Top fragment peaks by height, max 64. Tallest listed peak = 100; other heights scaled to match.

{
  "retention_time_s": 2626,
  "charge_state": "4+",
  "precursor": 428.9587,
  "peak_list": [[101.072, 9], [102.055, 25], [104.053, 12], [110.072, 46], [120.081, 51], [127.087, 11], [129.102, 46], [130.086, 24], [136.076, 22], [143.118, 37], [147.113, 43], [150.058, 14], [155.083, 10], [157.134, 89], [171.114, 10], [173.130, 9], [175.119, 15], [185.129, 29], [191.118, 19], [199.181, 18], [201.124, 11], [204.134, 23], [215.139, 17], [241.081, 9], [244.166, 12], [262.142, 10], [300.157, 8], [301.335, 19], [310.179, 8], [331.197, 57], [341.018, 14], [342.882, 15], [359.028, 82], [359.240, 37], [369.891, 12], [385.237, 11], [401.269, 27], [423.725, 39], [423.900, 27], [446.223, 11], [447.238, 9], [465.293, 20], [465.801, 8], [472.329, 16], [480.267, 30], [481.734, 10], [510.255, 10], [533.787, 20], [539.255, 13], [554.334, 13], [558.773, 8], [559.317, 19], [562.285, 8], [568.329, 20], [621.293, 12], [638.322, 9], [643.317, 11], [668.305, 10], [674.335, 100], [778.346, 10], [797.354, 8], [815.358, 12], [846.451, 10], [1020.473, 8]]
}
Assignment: ILEEAHELSEDHYK (confidence 0.90)
Modifications: none | Formula: C75H113N19O27 | Precursor mass error: +0.2 ppm | Backbone bonds with an ion: 6 of 13 | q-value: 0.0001 | Neutral mass: 1711.806 Da
Assignments: imm. H at 110.072 | y1-H2O at 129.102 | y1 at 147.113 | imm. E at 102.055 | y1-NH3 at 130.086 | imm. Y at 136.076 | a2 at 199.181 | y7^2+ at 446.223 | y6 at 778.346 | y3 at 447.238 | y2 at 310.179 | y8 at 1020.473

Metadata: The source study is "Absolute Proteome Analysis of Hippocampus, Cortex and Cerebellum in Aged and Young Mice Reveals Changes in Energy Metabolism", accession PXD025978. Organism: Mus musculus. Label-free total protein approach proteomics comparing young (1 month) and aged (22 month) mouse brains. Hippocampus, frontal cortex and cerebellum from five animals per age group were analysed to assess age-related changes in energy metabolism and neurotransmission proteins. Experimental condition: strain: C57BL/10J; extract: SDS lysate, MED FASP LysC and trypsin digest. Protease: trypsin. Spectra from Q Exactive HF, fragmentation method HCD.